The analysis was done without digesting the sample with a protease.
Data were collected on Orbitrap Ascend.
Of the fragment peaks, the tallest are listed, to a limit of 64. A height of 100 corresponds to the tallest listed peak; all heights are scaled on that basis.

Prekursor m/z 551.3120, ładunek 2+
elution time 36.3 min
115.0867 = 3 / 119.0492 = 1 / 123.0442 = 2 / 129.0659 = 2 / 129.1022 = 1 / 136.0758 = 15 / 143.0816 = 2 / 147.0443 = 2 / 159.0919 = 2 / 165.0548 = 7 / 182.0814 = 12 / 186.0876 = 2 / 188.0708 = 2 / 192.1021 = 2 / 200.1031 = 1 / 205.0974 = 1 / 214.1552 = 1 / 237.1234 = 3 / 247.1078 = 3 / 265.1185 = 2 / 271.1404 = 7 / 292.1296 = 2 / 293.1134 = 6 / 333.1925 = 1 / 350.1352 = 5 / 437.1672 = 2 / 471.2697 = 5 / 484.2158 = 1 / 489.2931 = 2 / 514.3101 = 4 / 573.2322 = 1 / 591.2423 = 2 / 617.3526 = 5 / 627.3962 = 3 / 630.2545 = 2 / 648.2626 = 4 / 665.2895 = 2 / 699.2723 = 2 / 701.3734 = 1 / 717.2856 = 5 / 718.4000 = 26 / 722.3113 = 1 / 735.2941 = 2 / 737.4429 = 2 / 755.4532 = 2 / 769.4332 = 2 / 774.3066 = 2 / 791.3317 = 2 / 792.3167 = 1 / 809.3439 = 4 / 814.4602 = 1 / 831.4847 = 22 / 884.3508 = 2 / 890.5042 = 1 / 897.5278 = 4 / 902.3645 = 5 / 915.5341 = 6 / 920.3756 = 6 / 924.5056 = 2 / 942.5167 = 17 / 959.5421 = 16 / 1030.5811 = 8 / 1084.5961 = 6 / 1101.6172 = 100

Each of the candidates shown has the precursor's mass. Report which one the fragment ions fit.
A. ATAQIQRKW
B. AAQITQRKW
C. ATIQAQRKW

B. Matched fragment ions of the b and y series: 7 for A, 12 for B and 7 for C.

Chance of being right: 99%
Explained peaks: y1 205.10; y2 333.19; y3 489.29; y4 617.35; y5 718.40; y6 831.48; y7 959.54; y8 1030.58; b2 143.08; b3 271.14; b7 769.43; b8 897.53; y5-NH3 701.37; y6-NH3 814.46; y7-NH3 942.52; y7-H2O++ 471.27; a2 115.09; p 1101.62; TQRK internal 514.31; imm. W 159.09
Probable second peptide in the scan: YTDGPGGSGQY (2+, m/z 551.23): y1 182.08; b2 265.12; b4 437.17; b6 591.24; b7 648.26; y7 665.29; y8 722.31; b8 735.29; b9 792.32; b10 920.38